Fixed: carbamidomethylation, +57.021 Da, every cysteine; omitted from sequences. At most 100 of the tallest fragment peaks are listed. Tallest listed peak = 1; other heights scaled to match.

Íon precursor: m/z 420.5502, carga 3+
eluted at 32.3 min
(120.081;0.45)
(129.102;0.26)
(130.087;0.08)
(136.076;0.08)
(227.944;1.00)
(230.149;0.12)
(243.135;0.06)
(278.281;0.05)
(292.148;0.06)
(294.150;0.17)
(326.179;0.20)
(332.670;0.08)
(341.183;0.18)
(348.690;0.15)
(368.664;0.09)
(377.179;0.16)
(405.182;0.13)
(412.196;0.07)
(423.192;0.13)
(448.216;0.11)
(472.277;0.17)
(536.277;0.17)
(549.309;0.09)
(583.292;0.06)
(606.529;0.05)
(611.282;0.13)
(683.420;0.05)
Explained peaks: {"120.081": "Imm-F", "129.102": "y1-H2O", "130.087": "y1-NH3", "136.076": "Imm-Y", "230.149": "y2-CH4SO", "294.150": "y2", "405.182": "y3-H2O", "423.192": "y3", "448.216": "b4", "472.277": "y4-CH4SO", "536.277": "y4", "583.292": "a5", "611.282": "b5"}
Suggested sequence: FGKDYLLEM[+15.9949]K [secure, 99%]
Mods: oxidation on M9 | Elemental formula: C58H90N12O17S | Monoisotopic mass: 1258.6268 Da | Precursor error: +1.6 ppm | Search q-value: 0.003 | Observed mass: 1258.629 Da | Residues whose order the peaks leave open: F1-D4, M9-K10

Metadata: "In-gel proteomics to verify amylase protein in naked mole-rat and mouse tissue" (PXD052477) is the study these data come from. Species listed for the study: Mus musculus and Heterocephalus glaber. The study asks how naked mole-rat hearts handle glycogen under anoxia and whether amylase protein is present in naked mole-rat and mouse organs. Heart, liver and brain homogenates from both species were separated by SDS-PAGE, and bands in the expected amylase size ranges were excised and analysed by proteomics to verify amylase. Recorded for this sample: extract: in-gel tryptic digest. The peptides come from proteins digested with trypsin. The fragmentation method was HCD, and the measurements were made on Orbitrap Exploris 480.